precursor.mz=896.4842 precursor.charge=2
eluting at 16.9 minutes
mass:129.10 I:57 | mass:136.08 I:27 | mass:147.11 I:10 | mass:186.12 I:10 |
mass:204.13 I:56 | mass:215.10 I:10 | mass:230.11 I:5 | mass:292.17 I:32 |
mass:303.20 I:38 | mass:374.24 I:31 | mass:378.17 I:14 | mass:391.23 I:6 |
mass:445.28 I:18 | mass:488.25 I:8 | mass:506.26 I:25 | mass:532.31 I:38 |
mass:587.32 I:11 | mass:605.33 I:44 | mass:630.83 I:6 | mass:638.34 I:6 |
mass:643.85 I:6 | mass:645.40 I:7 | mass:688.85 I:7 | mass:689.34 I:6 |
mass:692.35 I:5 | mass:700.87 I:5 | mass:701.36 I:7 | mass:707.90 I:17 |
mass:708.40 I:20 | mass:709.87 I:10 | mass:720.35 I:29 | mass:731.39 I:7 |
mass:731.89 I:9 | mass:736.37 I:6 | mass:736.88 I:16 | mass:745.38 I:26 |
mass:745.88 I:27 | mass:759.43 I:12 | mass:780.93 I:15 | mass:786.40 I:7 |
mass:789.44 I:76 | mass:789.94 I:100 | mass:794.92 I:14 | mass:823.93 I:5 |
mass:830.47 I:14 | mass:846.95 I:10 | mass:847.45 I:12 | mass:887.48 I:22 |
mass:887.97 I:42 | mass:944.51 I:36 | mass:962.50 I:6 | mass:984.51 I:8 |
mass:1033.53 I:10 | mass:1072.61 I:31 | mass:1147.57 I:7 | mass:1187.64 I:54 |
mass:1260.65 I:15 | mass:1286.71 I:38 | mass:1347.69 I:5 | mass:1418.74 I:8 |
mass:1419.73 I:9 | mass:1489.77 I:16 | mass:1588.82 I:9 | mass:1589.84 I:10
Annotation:
789.94	y15(2+) isotope
789.44	y15(2+)
129.10	y1-18
204.13	y2
1187.64	y12
605.33	b5
887.97	p-17(2+)
303.20	y3
532.31	y6
1286.71	y13
944.51	y10
292.17	YK internal
1072.61	y11
374.24	y4
720.35	b6
745.88	b14(2+) isotope
136.08	imm. Y
745.38	b14(2+)
506.26	b4
887.48	p-18(2+)
708.40	y14(2+) isotope
445.28	y5
707.90	y14(2+)
736.88	b14-17(2+)
1489.77	b14
780.93	y15-17(2+)
1260.65	b11
830.47	y9
378.17	b3
794.92	b15(2+)
847.45	y16(2+) isotope
759.43	y8
587.32	b5-18
147.11	y1
186.12	y2-18
846.95	y16(2+)
215.10	b2
709.87	b13(2+)
1033.53	b9
1588.82	b15
1419.73	b13 isotope
1418.74	b13
488.25	b4-18
701.36	b13-17(2+)
786.40	b15-17(2+)
1147.57	b10
630.83	b11(2+)
736.37	b14-18(2+)
391.23	YKV internal
962.50	b8
1347.69	b12
700.87	b13-18(2+)
230.11	SAA internal
Interpretation: VDYKVDKNANISAAVGK (99%)
Modified residues: none
Mass error: +0.7 ppm
Backbone bonds with an ion: 16 of 16
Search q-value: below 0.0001
From protein: Large ribosomal subunit protein uL1 (rplA, B2UQY5)
Location: 162-178
Taxon: Akkermansia muciniphila

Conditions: The sample under study is from Akkermansia muciniphila ATCC BAA-835. Conditions of this sample: strain: MucT (ATCC BAA-835); material: cells; medium: basal medium; treatment: vehicle control; time: 21 h. The peptides result from digestion with trypsin. Tandem mass spectra were obtained on Orbitrap Exploris 480 by means of HCD fragmentation.